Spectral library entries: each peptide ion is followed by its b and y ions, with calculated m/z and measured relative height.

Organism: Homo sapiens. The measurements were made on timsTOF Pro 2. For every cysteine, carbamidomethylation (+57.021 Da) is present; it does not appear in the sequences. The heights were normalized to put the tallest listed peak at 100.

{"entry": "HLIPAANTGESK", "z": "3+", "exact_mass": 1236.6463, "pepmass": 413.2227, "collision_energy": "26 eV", "m_z": [234.145,251.150,364.234,420.209,521.257,532.324,603.361,635.299,706.337,717.404], "I": [37,49,100,44,19,43,32,41,15,26], "ion": ["y2","b2","b3","y4","y5","b5","b6","y6","y7","b7"]}

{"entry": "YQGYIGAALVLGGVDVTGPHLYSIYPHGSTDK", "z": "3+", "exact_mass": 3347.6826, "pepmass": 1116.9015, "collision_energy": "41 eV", "m_z": [292.129,349.151,904.416,993.981,1036.546,1072.026,1100.537,1157.079,1206.652,1263.155,1263.673,1298.674,1334.193,1419.245], "I": [69,100,36,44,74,59,82,94,71,75,75,76,98,94], "ion": ["b2","b3","y8","y18^2","b10","y20^2","y21^2","y22^2","b12","y24^2","b13","y25^2","y26^2","y28^2"]}

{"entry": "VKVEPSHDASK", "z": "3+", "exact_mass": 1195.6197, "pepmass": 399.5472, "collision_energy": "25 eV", "m_z": [305.182,371.180,549.283,557.268,644.300,741.353,870.395,969.464], "I": [34,100,65,48,60,70,54,33], "ion": ["y3","y7^2","y10^2","y5","y6","y7","y8","y9"]}

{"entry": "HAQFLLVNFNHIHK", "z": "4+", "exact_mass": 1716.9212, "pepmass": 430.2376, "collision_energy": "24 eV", "m_z": [484.230,504.772,534.315,561.314,597.314,648.358,710.398,795.426,909.469], "I": [55,100,63,67,43,7,69,29,76], "ion": ["b4","y8^2","y4","y9^2","b5","y5","b6","y6","y7"]}

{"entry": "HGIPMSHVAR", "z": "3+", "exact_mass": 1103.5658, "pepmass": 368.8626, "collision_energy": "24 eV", "m_z": [308.172,345.224,482.283,569.315,700.356], "I": [63,56,65,65,100], "ion": ["b3","y3","y4","y5","y6"]}